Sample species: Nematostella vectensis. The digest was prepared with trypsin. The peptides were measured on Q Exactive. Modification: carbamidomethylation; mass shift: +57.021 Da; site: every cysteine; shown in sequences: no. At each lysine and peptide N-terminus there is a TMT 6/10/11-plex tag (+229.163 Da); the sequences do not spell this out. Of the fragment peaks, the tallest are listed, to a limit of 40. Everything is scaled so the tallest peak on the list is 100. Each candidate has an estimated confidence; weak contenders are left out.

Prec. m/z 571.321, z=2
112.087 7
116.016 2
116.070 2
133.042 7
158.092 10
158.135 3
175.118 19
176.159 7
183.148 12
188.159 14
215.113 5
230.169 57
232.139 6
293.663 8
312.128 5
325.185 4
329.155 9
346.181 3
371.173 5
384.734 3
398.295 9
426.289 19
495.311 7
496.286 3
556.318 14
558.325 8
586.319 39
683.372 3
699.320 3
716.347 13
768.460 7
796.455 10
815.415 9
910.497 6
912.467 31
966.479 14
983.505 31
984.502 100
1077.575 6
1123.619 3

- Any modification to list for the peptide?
  No, none to report.

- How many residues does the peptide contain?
  Residues: 8.

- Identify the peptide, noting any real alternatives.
  PVCPINGR (0.99)

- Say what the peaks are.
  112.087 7 R-NH3 immonium
116.016 2 n/a
116.070 2 n/a
133.042 7 C(cam) immonium
158.092 10 y1-NH3
158.135 3 n/a
175.118 19 y1
176.159 7 n/a
183.148 12 n/a
188.159 14 n/a
215.113 5 y2-NH3
230.169 57 intact tag
232.139 6 y2
293.663 8 n/a
312.128 5 n/a
325.185 4 PIN internal
329.155 9 y3-NH3
346.181 3 y3
371.173 5 CPI internal
384.734 3 n/a
398.295 9 a2
426.289 19 b2
495.311 7 n/a
496.286 3 n/a
556.318 14 y5
558.325 8 a3
586.319 39 b3
683.372 3 b4
699.320 3 y6-NH3
716.347 13 y6
768.460 7 a5
796.455 10 b5
815.415 9 y7
910.497 6 b6
912.467 31 n/a
966.479 14 n/a
983.505 31 n/a
984.502 100 n/a
1077.575 6 n/a
1123.619 3 n/a

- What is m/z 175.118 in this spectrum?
  m/z 175.118: y1, the last residue (R), charge 1+.

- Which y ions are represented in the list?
  y1, y2, y3, y5, y6 and y7.

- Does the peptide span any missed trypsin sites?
  No, none.

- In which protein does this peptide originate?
  carbonic anhydrase (NEMVEDRAFT_v1g107048, A7S762), residues 229 to 236.